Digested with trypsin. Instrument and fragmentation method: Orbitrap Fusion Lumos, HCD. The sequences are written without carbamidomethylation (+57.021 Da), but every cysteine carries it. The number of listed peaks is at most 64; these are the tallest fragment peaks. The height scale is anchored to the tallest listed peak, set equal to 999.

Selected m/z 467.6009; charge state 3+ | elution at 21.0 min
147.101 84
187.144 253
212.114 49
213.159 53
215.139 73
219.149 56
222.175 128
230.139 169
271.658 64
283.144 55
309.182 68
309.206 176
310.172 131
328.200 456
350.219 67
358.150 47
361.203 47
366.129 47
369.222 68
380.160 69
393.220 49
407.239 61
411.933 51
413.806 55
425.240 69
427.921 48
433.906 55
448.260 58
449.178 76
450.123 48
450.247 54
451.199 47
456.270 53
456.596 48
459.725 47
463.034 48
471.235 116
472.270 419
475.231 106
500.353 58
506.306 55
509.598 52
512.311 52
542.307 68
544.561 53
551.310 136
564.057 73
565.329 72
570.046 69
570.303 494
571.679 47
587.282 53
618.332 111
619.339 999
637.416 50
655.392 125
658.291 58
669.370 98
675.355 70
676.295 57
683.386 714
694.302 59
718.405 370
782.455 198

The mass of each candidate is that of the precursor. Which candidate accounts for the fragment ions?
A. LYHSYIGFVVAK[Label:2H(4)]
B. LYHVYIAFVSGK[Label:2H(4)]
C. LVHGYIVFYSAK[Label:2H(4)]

Answer: C, LVHGYIVFYSAK[Label:2H(4)].

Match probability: 99%
Peaks accounted for:
213.159  b2
222.175  y2
309.206  y3
310.172  y5++
350.219  b3
358.150  int. HGY
407.239  b4
471.235  int. HGYI
472.270  y4
542.307  a5
570.303  b5
619.339  y5
655.392  a6
683.386  b6
718.405  y6
782.455  b7